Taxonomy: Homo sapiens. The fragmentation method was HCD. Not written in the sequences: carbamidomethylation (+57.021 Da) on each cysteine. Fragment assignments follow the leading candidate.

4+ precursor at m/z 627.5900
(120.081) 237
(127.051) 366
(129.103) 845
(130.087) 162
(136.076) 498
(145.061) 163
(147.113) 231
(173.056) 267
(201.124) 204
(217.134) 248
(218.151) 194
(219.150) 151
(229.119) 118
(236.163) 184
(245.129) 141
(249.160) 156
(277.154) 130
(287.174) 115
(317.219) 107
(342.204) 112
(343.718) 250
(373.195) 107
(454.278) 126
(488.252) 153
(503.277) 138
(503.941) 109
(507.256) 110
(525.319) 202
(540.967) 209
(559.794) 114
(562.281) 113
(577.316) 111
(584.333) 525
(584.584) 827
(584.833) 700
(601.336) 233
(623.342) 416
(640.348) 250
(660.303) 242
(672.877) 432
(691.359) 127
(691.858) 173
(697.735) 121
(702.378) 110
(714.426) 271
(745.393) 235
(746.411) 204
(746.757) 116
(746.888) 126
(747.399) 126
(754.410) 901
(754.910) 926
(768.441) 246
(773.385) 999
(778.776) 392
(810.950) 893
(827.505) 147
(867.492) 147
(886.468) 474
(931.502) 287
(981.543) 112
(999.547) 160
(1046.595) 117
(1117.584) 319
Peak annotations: y17^3 = 697.74 | y18^3 +F = 746.76 | b2 +GD = 173.06 | b6 = 660.30 | b7 +I = 773.39 | b8 +I = 886.47 | b9 +L = 999.55 | b9-18 = 981.54 | a2 = 145.06 | a7 = 745.39 | precursor-17^4 = 623.34 | DII internal = 342.20 | DPFK internal = 488.25 | PFKDI internal = 601.34 | PFKDII internal = 714.43 | immonium F = 120.08 | immonium Y = 136.08
Proposed peptide: GDPFKDIILYVKEEM(+15.99)KKNNIP, probability 90%
Modified residues: oxidation on M15
Calculated monoisotopic mass: 2506.3141 Da
Explained intensity: 27%
Measured neutral mass: 2506.331 Da